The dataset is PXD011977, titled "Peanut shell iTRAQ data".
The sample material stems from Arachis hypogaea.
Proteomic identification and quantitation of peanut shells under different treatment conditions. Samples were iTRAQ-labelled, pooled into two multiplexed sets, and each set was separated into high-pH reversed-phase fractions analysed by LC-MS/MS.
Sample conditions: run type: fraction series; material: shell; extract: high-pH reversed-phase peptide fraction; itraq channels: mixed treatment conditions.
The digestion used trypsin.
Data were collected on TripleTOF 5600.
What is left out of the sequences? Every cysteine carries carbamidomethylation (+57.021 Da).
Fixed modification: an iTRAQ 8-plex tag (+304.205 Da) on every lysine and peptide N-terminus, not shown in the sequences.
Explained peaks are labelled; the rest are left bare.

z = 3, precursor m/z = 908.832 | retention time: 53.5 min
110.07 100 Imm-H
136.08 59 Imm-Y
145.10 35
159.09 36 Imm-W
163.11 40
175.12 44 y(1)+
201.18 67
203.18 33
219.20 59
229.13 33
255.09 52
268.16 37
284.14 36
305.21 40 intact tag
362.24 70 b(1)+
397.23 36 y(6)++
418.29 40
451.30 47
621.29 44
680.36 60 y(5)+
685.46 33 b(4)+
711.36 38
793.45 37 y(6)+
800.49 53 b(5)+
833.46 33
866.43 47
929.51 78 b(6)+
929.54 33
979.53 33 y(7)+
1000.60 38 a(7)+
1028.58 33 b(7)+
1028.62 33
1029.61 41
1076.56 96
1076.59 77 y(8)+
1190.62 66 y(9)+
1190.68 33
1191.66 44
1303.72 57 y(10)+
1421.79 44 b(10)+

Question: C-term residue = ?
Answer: Arginine, written R.

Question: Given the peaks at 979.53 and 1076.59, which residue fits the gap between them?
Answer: The residue matching the gap of 97.06 is proline (P), residue mass 97.05.

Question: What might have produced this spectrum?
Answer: GPLLDEVHQQINPWIYQITR - 99%

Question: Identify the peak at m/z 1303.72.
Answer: m/z 1303.72, ion y(10)+, the last 10 residues (INPWIYQITR), charge 1+.